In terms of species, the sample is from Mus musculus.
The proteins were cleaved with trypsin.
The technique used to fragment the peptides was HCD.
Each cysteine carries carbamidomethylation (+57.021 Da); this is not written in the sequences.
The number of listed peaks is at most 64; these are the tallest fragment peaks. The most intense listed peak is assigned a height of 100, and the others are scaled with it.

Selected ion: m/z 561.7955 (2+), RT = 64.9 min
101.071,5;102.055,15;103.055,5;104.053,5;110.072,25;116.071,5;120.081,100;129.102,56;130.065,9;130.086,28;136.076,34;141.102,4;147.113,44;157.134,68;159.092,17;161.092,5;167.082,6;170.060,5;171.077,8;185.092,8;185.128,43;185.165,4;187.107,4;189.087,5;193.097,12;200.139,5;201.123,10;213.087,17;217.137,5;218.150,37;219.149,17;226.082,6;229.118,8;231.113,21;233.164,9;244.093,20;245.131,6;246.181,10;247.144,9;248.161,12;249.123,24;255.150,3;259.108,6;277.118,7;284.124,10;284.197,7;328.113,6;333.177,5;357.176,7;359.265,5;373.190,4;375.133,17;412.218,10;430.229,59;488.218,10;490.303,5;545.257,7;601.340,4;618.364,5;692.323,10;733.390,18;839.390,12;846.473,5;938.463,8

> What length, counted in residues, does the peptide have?
A total of 10 residues.

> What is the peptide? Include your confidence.
AIVFFDPDAK
Certainty: confident
Competing matches: nothing close

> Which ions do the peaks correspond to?
120.08	F immonium
157.13	a2
430.23	y4
129.10	y1-H2O
147.11	y1
185.13	b2
218.15	y2
130.09	y1-NH3
213.09	internal DP
219.15	internal VF-CO
839.39	y7
284.12	internal PDA
201.12	y2-NH3
692.32	y6
412.22	y4-H2O
247.14	internal VF
938.46	y8
185.09	internal DP-CO
284.20	b3
545.26	y5
328.11	internal DPD
333.18	y3
200.14	y2-H2O